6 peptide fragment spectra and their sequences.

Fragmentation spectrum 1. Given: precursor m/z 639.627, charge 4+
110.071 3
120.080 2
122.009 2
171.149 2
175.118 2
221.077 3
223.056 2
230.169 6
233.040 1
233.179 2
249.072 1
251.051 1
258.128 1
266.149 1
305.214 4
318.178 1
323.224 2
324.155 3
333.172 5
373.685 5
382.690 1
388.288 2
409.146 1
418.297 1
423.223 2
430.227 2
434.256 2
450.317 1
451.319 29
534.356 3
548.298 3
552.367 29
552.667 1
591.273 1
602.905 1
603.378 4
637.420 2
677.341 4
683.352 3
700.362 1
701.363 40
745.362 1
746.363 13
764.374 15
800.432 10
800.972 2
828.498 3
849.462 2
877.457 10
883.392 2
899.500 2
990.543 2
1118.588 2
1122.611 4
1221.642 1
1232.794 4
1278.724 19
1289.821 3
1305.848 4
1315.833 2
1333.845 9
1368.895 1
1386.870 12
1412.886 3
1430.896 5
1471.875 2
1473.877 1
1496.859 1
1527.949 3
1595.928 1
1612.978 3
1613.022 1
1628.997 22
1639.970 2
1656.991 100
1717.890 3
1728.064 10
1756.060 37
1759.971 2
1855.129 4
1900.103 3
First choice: [+304.2071]-K[+304.2071]RPLETPPEVVC[+45.9877]TK[+304.2071]
Confidence in the match: 0.90
Protein match: RNA-binding protein Nova-2 (Nova2, A0A1W2P872)
Ions assigned:
ion	m/z
b9	1656.99
y3	701.36
b10	1756.06
y2	552.37
y1	451.32
a9	1629.00
y4	800.43
a10	1728.06
b6	1333.85
b7	1430.90
b11	1855.13
cleaved tag	305.21
a6	1305.85
b5	1232.79
int. VC[+45.9877]-CO	221.08
int. PPE	324.16
y2-H2O	534.36
b8	1527.95
y3-H2O	683.35
b7-H2O	1412.89
b6-H2O	1315.83
b9-NH3	1639.97
y5	899.50
int. PPEV	423.22
int. C[+45.9877]T-CO	223.06
int. C[+45.9877]T	251.05
int. VC[+45.9877]	249.07
int. C[+45.9877]T-H2O	233.04

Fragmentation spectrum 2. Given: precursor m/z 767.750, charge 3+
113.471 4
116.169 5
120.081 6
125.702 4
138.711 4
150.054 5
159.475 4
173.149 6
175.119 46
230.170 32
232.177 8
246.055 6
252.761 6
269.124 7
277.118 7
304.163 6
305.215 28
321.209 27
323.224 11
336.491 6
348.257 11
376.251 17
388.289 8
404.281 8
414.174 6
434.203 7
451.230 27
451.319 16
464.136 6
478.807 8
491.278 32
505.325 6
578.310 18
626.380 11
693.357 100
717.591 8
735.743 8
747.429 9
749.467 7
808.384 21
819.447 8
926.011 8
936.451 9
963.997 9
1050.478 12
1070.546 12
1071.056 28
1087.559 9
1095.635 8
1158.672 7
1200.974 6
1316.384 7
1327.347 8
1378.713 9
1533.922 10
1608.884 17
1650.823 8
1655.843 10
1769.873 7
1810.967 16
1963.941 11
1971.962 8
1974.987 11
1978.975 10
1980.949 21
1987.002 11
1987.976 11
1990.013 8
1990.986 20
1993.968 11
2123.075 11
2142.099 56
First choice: [TMTpro]-ADSLQK[TMTpro]NQDLEFER
Confidence in the match: 0.99
Protein match: Cytoplasmic aconitate hydratase (Aco1, P28271) | Stretches of unproven order: L4-Q5, L10-E11
Ions assigned:
ion	m/z
y5	693.36
y1	175.12
b2	491.28
cleaved tag	305.22
y3	451.23
y6	808.38
b3	578.31
b1	376.25
b9	1608.88
y12	1810.97
y8	1050.48
a1	348.26
b6 2+	626.38
y7	936.45
b8 2+	747.43
b11 2+	926.01
b5	819.45
y3-NH3	434.20
imm(F)	120.08
y2	304.16

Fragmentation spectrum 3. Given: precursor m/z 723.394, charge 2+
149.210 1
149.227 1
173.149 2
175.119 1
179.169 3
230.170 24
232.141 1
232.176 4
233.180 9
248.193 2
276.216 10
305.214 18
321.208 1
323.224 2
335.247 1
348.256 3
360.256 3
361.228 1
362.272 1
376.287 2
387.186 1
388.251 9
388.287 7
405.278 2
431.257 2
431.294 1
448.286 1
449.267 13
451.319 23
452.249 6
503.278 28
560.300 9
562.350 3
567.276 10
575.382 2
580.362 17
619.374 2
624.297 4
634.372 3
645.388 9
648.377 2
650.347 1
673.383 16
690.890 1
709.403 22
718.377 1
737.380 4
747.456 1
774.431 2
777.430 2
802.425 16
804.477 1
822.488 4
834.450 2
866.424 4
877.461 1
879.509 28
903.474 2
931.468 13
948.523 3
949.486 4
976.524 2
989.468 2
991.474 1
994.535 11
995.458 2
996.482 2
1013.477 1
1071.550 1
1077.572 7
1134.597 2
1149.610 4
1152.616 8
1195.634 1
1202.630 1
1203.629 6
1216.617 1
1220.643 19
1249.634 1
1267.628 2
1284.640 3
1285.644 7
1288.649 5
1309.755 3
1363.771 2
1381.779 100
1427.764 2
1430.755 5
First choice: [TMTpro]-M[Oxidation]DGIEEK[TMTpro]
Confidence in the match: 0.99
Protein match: FAS-associated death domain protein (Fadd, Q61160) | Stretches of unproven order: none
Ions assigned:
ion	m/z
y5	879.51
b2-CH4SO	503.28
y1	451.32
y3	709.40
cleaved tag	305.21
y2	580.36
b5-CH4SO	802.43
b4-CH4SO	673.38
b6-CH4SO	931.47
y6	994.54
b2	567.28
b3-CH4SO	560.30
b1	452.25
b4	737.38
b5	866.42
b3	624.30
y4	822.49
y2-H2O	562.35
b6	995.46
y5-H2O 2+	431.26
y6-H2O	976.52
y4-H2O	804.48

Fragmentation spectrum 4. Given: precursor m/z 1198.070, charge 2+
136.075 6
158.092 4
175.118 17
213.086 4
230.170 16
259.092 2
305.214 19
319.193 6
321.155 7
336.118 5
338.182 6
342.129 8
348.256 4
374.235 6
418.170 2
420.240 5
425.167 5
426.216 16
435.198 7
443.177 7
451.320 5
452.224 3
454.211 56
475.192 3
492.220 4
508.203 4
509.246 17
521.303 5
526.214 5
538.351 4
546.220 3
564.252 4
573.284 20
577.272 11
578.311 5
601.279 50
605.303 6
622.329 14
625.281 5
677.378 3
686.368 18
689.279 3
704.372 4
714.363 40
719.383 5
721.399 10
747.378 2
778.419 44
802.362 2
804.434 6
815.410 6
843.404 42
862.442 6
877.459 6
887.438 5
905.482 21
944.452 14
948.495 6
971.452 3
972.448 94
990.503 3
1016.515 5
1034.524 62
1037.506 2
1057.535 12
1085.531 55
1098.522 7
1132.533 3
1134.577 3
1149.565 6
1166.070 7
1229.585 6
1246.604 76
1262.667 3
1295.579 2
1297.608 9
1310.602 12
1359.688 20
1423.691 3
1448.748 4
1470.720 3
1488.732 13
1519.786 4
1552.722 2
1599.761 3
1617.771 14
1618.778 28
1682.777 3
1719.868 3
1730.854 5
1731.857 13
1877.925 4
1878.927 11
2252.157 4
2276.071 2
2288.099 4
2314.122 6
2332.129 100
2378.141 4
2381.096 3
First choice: [+304.2071]-C[+45.9877]FIEEIPDETM[+15.9949]VIGNYR
Confidence in the match: 0.90
Ions assigned:
ion	m/z
b5	972.45
y11-CH4SO	1246.60
y9-CH4SO	1034.52
b1	454.21
b6	1085.53
b2	601.28
b4	843.40
b3	714.36
y8-CH4SO	905.48
y12-CH4SO	1359.69
a2	573.28
cleaved tag	305.21
a3	686.37
y4	509.25
y1	175.12
a1	426.22
a5	944.45
y5	622.33
y14-CH4SO	1617.77
y13-CH4SO	1488.73
y11	1310.60
a6	1057.54
y6	721.40
b8	1297.61
int. PDE	342.13
parent-CH4SO 2+	1166.07
y9	1098.52
y2-NH3	321.16
y3-NH3	435.20
int. PDET	443.18
a4	815.41
y5-NH3	605.30
y7-CH4SO	804.43
y2	338.18
imm(Y)	136.08
y15-CH4SO	1730.85
int. PD	213.09
y16-CH4SO	1877.93
y4-NH3	492.22
y6-NH3	704.37
y1-NH3	158.09
int. PDETM[+15.9949]V	689.28
y12	1423.69
y3	452.22
y13	1552.72
int. EE	259.09

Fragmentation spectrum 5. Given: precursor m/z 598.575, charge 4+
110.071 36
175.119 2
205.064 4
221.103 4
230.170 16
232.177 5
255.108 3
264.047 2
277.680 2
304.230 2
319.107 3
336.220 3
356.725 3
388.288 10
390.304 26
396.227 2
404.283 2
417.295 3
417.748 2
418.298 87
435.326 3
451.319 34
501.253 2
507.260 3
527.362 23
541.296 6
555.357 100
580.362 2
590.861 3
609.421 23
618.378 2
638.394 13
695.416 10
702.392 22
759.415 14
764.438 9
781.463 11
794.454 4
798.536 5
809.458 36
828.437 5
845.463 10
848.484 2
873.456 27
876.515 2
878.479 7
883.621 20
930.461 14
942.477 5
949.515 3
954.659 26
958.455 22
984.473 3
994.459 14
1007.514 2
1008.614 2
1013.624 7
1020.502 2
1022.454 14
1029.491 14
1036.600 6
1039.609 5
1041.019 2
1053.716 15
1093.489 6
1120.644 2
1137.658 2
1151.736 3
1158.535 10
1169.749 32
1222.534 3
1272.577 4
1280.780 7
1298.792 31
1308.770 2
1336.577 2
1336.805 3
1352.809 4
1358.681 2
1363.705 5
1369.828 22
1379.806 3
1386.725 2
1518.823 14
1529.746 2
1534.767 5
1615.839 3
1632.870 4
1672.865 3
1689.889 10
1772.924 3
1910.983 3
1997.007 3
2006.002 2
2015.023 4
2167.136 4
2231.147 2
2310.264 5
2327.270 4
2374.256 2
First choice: [+304.2071]-IHM[+15.9949]GNC[+45.9877]AENTAK[+304.2071]K[+304.2071]
Confidence in the match: 0.90
Protein match: Acetyl-CoA acetyltransferase, mitochondrial (Acat1, Q8QZT1)
Ions assigned:
ion	m/z
b2	555.36
b1	418.30
b5-CH4SO	809.46
imm(H)	110.07
y1	451.32
y5	1169.75
y6	1298.79
b5	873.46
a1	390.30
y3	954.66
a2	527.36
y7	1369.83
b3	702.39
b6-CH4SO	958.46
y2	883.62
a6	994.46
b6	1022.45
b4	759.42
b7-CH4SO	1029.49
y8	1518.82
b3-CH4SO	638.39
b8-CH4SO	1158.54
a5	845.46
b4-CH4SO	695.42
y10	1689.89
y6-H2O	1280.78
b7	1093.49
y9	1632.87
int. M[+15.9949]G	205.06
b9-CH4SO	1272.58
y7-NH3	1352.81
b8	1222.53
int. M[+15.9949]GN	319.11
y11-CH4SO	1772.92
y9-NH3	1615.84
y10-NH3	1672.87
y5-H2O	1151.74
b9	1336.58
int. NC[+45.9877]	264.05

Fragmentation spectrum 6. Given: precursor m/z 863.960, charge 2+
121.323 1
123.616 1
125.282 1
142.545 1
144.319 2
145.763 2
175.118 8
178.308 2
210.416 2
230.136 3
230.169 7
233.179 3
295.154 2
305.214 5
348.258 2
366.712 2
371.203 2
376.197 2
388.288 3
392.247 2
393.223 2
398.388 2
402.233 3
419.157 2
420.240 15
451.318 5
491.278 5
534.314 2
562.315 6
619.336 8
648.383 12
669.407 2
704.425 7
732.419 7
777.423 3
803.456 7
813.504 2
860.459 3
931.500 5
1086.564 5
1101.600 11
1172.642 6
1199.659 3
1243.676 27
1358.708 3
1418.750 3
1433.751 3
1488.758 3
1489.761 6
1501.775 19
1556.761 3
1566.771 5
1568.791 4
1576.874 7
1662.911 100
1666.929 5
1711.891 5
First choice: [TMTpro]-DAAGIAM[Oxidation]EAIAFAR
Confidence in the match: 0.99
Protein match: Signal recognition particle receptor subunit alpha (Srpra, Q9DBG7) | Stretches of unproven order: A9-A11, F12-A13
Ions assigned:
ion	m/z
y13-CH4SO	1243.68
b1	420.24
y6	648.38
y11-CH4SO	1101.60
y1	175.12
b4	619.34
b6	803.46
b5	732.42
a5	704.43
y12-CH4SO	1172.64
b3	562.32
y9-CH4SO	931.50
b2	491.28
cleaved tag	305.21
y7	777.42
b10-CH4SO	1199.66
y8-CH4SO	860.46
a3	534.31
a1	392.25
int. AM[Oxidation]EA	419.16
y3-NH3	376.20
y3	393.22

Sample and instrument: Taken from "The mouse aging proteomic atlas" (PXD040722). Taxonomy: Mus musculus. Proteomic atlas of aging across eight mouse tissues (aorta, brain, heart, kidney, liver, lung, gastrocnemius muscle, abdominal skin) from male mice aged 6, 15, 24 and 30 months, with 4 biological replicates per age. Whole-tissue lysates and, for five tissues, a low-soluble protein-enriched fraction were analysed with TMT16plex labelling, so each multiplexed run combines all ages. The protein sample was treated with trypsin for digestion. Tandem mass spectra were obtained on Orbitrap Fusion Lumos.